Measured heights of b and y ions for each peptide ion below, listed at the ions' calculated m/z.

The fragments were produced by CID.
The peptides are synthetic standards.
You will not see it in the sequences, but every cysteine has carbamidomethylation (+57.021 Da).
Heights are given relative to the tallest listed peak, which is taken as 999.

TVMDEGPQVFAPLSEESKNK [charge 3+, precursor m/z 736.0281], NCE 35
261.156 2 y2+
332.164 11 b3+
411.204 1 y7++
447.191 13 b4+
476.283 3 y4+
516.272 8 y9++
551.791 8 y10++
576.233 24 b5+
605.325 2 y5+
625.325 17 y11++
633.255 11 b6+
674.859 2 y12++
730.308 3 b7+
787.415 67 y14++
815.925 232 y15++
821.400 2 y7+
858.366 1 b8+
880.447 106 y16++
934.484 1 y8+
937.960 230 y17++
957.435 4 b9+
973.464 3 b18++
1003.480 999 y18++
1030.486 1 b19++
1031.537 5 y9+
1053.015 1 y19++
1102.574 1 y10+
1104.503 3 b10+
1249.642 1 y11+
1385.677 1 b13+
1476.769 1 y13+

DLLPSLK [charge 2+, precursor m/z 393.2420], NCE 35
147.113 13 y1+
222.644 4 y4++
229.118 376 b2+
260.197 4 y2+
279.186 17 y5++
335.729 4 y6++
342.202 224 b3+
347.229 23 y3+
439.255 6 b4+
444.282 829 y4+
526.287 2 b5+
557.366 999 y5+
639.371 15 b6+
670.450 10 y6+

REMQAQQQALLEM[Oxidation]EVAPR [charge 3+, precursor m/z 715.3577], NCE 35
209.099 1 b3++
272.172 183 y2+
273.129 26 b4++
286.151 5 b2+
286.164 5 y5++
343.209 270 y3+
372.677 8 b6++
417.191 6 b3+
424.203 9 y7++
436.706 11 b7++
442.277 29 y4+
480.745 9 y8++
536.254 62 b9++
537.287 27 y9++
545.250 16 b4+
571.320 28 y5+
592.796 83 b10++
616.287 20 b5+
649.338 110 b11++
700.864 54 y12++
744.346 20 b6+
787.377 51 b13++
800.412 15 y14++
847.398 76 y7+
851.898 94 b14++
864.441 7 y15++
872.404 23 b7+
901.432 913 b15++
936.951 999 b16++
960.482 57 y8+
985.477 36 b17++
994.482 3 y17++
1000.463 16 b8+
1071.500 10 b9+
1073.566 23 y9+
1144.603 10 y10+
1184.584 22 b10+
1272.662 1 y11+
1297.668 9 b11+
1400.720 2 y12+

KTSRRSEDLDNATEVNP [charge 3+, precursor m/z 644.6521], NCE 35
230.114 22 y2+
230.150 22 b2+
237.145 1 b4++
315.196 2 b5++
317.182 1 b3+
329.182 6 y3+
358.712 2 b6++
423.233 5 b7++
458.225 9 y4+
473.283 4 b4+
480.746 15 b8++
537.289 17 b9++
559.272 23 y5+
594.802 51 b10++
629.384 13 b5+
630.309 18 y6+
651.823 2 b11++
687.342 16 b12++
716.416 3 b6+
730.337 7 y13++
737.866 21 b13++
744.352 5 y7+
802.387 175 b14++
808.387 3 y14++
845.459 6 b7+
851.903 513 y15++
851.921 513 b15++
859.379 11 y8+
902.427 13 y16++
908.943 999 b16++
960.486 4 b8+
972.463 6 y9+
1087.490 1 y10+
1188.597 2 b10+
1216.533 1 y11+

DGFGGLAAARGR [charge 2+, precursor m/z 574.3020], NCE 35
173.056 1 b2+
175.119 3 y1+
232.140 8 y2+
301.180 3 y6++
320.124 2 b3+
357.722 3 y7++
377.146 3 b4+
386.233 8 y8++
388.242 9 y3+
414.744 10 y9++
434.167 4 b5+
459.279 5 y4+
487.246 2 b11++
488.278 14 y10++
516.789 999 y11++
530.316 10 y5+
547.251 4 b6+
601.353 12 y6+
618.288 2 b7+
689.325 2 b8+
714.437 2 y7+
760.362 1 b9+
771.458 2 y8+
828.480 4 y9+
916.464 5 b10+
973.485 8 b11+
975.548 1 y10+
1032.570 1 y11+

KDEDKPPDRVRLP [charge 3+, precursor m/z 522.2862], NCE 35
187.090 4 b3++
193.132 1 y3++
229.155 9 y2+
244.129 23 b2+
320.716 126 y5++
357.177 9 b6++
373.172 14 b3+
378.230 14 y6++
385.256 12 y3+
426.756 30 y7++
463.217 19 b8++
475.283 154 y8++
484.324 77 y4+
488.199 184 b4+
539.330 648 y9++
541.267 9 b9++
596.844 77 y10++
616.294 32 b5+
640.425 42 y5+
661.365 344 y11++
668.852 16 b11++
713.346 5 b6+
718.878 999 y12++
725.394 59 b12++
755.452 6 y6+
810.399 15 b7+
852.505 4 y7+
925.426 13 b8+
949.558 3 y8+
1077.653 1 y9+
1336.697 1 b11+

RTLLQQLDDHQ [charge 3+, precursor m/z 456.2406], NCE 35
147.076 6 y1+
186.124 3 b3++
200.085 1 y3++
242.666 65 b4++
257.598 38 y4++
258.156 15 b2+
284.135 21 y2+
306.695 493 b5++
314.140 111 y5++
370.724 650 b6++
371.240 650 b3+
378.170 168 y6++
399.162 90 y3+
427.266 999 b7++
442.199 84 y7++
484.324 448 b4+
498.741 10 y8++
514.189 819 y4+
542.293 13 b9++
555.283 3 y9++
605.807 2 y10++
610.823 31 b10++
612.383 172 b5+
627.273 427 y5+
740.441 170 b6+
755.332 261 y6+
853.525 1 b7+
883.390 7 y7+

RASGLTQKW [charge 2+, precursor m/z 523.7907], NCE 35
205.097 85 y1+
228.146 10 b2+
243.145 2 b5++
293.669 26 b6++
315.178 17 b3+
333.192 146 y2+
372.199 30 b4+
410.222 3 y7++
421.746 69 b8++
445.740 1 y8++
461.251 17 y3+
485.283 294 b5+
562.298 28 y4+
586.331 321 b6+
675.382 4 y5+
714.389 999 b7+
732.404 15 y6+
819.436 7 y7+
842.484 358 b8+
890.473 8 y8+

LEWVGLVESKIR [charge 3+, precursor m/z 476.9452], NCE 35
144.605 1 y2++
175.119 11 y1+
243.134 875 b2+
252.169 34 y4++
288.203 26 y2+
316.690 16 y5++
366.224 49 y6++
416.298 15 y3+
422.766 42 y7++
429.213 175 b3+
451.277 999 y8++
500.811 513 y9++
503.330 38 y4+
528.282 106 b4+
571.316 3 b10++
585.303 72 b5+
627.858 1 b11++
632.373 55 y5+
658.372 839 y11++
698.387 25 b6+
731.441 37 y6+
797.456 9 b7+
844.525 4 y7+
901.547 55 y8+
926.498 6 b8+
1000.615 3 y9+
1013.530 5 b9+
1141.625 1 b10+
1186.694 1 y10+

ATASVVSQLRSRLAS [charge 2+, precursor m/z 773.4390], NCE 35
244.129 14 b3+
290.171 4 y3+
331.161 41 b4+
430.230 60 b5+
446.272 67 y4+
465.778 38 y8++
507.291 24 b10++
509.294 82 y9++
529.298 49 b6+
533.304 211 y5+
558.828 37 y10++
608.362 93 y11++
616.330 27 b7+
628.857 653 b12++
651.878 91 y12++
685.399 253 b13++
687.397 104 y13++
689.405 51 y6+
720.918 999 b14++
802.489 33 y7+
857.473 26 b9+
930.548 38 y8+
1013.574 210 b10+
1017.580 75 y9+
1100.606 264 b11+
1116.648 48 y10+
1215.717 26 y11+
1256.707 5 b12+
1302.749 8 y12+
1373.786 3 y13+
1440.828 1 b14+

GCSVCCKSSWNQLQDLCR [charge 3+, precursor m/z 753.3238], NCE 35
218.059 23 b2+
282.134 11 y4++
305.091 33 b3+
335.150 226 y2+
346.163 57 y5++
404.160 71 b4+
448.234 239 y3+
470.178 41 b8++
523.756 93 y8++
563.261 588 y4+
564.190 230 b5+
606.733 125 b10++
616.796 136 y9++
660.312 140 y10++
663.755 174 b11++
691.319 999 y5+
703.828 182 y11++
724.221 117 b6+
727.784 265 b12++
767.875 108 y12++
784.326 302 b13++
804.403 580 y6+
847.891 330 y13++
848.355 330 b14++
852.316 94 b7+
905.869 117 b15++
927.906 701 y14++
932.462 187 y7+
939.348 71 b8+
962.411 174 b16++
977.440 306 y15++
1020.956 784 y16++
1026.380 127 b9+
1042.426 140 b17++
1046.505 213 y8+
1100.971 20 y17++
1212.459 144 b10+
1232.584 11 y9+
1319.616 9 y10+
1326.502 20 b11+
1454.561 10 b12+
1567.645 2 b13+

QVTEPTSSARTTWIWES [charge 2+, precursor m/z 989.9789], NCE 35
329.182 21 b3+
421.172 218 y3+
458.225 98 b4+
529.267 12 b10++
534.256 88 y4+
555.277 20 b5+
575.288 16 y9++
630.315 30 b12++
656.325 56 b6+
662.320 17 y11++
720.335 118 y5+
723.355 85 b13++
743.357 40 b7+
761.370 221 y13++
779.897 295 b14++
821.383 25 y6+
830.389 123 b8+
872.936 521 b15++
876.415 162 y15++
901.426 88 b9+
922.430 71 y7+
937.458 999 b16++
1057.527 58 b10+
1078.532 87 y8+
1149.569 83 y9+
1158.575 64 b11+
1236.601 111 y10+
1259.623 172 b12+
1323.633 85 y11+
1424.680 39 y12+
1445.702 293 b13+
1521.733 539 y13+
1558.786 666 b14+
1650.776 86 y14+
1744.865 20 b15+
1751.823 115 y15+
1850.892 1 y16+